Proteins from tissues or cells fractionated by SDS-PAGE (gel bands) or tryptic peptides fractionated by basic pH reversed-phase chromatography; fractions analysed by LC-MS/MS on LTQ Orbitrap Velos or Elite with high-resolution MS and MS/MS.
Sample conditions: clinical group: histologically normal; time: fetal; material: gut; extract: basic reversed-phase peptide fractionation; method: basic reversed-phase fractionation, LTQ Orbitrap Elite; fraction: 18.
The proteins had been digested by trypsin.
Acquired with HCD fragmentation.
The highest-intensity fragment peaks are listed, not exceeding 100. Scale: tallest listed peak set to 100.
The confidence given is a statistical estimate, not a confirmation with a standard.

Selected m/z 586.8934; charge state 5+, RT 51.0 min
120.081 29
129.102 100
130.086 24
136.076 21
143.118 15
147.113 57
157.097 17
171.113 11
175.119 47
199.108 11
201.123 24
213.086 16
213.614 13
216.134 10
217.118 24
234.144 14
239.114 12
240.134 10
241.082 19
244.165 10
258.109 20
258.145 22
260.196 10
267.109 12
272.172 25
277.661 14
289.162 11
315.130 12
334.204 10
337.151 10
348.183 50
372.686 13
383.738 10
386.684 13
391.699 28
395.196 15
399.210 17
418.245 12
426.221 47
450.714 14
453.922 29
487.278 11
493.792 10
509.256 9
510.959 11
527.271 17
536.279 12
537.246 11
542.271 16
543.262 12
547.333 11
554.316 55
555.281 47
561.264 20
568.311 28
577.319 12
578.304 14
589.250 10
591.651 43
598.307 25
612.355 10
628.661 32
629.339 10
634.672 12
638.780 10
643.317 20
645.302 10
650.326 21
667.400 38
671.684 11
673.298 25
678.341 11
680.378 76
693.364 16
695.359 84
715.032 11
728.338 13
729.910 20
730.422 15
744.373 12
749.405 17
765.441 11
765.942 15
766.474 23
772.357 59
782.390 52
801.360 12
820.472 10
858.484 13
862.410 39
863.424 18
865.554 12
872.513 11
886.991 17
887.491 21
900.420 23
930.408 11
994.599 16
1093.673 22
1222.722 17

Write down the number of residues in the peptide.
26 amino acid residues.

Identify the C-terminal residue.
Residue: arginine (R).

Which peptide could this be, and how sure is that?
1) VGDRNTEQEEGGEAVHEVEVVIKHNR	near certain

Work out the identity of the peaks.
  175.119 y1
  289.162 y2
  426.221 y3
  213.614 y3^2+
  554.316 y4
  277.661 y4^2+
  667.400 y5
  334.204 y5^2+
  766.474 y6
  383.738 y6^2+
  547.333 y9^2+
  680.378 y11^2+
  453.922 y11^3+
  729.910 y12^2+
  765.441 y13^2+
  591.651 y16^3+
  634.672 y17^3+
  157.097 b2
  542.271 b5
  643.317 b6
  772.357 b7
  386.684 b7^2+
  900.420 b8
  450.714 b8^2+
  129.102 a2
  258.109 internal-GEA
  315.130 internal-GGEA
  765.942 y13^2+ 13C